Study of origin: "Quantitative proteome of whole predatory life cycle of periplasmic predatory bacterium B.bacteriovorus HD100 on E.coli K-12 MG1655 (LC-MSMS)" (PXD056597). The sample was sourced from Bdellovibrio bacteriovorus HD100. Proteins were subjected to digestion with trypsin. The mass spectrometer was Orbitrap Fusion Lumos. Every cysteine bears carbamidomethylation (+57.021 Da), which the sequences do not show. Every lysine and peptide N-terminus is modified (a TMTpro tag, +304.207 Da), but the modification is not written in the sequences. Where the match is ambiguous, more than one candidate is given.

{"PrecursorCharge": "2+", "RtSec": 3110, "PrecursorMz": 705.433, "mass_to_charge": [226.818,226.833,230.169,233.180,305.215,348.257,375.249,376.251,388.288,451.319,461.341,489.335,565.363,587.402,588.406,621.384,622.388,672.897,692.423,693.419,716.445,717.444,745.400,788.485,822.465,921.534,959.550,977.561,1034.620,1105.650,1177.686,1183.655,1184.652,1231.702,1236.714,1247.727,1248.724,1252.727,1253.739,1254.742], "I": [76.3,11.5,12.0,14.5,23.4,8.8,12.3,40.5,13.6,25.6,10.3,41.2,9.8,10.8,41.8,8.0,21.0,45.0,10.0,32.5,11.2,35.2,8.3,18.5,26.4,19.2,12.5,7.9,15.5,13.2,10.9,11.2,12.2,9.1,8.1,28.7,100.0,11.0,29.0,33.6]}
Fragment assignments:
305.22  whole tag
348.26  a1
376.25  b1
451.32  y1
461.34  a2
489.34  b2
565.36  y2
588.41  b3
622.39  y3
693.42  y4
717.44  b4
788.49  b5
822.47  y5
921.53  y6
959.55  b7
1034.62  y7
Rank 1: ALVEAGNK (99%)
Mods: only the fixed ones; Bond coverage: 7 of 7; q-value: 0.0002; Protein: Large ribosomal subunit protein bL12 (rplL, Q6MJ06); Residues: 87-94; Protein's organism: Bdellovibrio bacteriovorus; Precursor neutral mass: 1408.851 Da; Order not fixed by the main ion series: none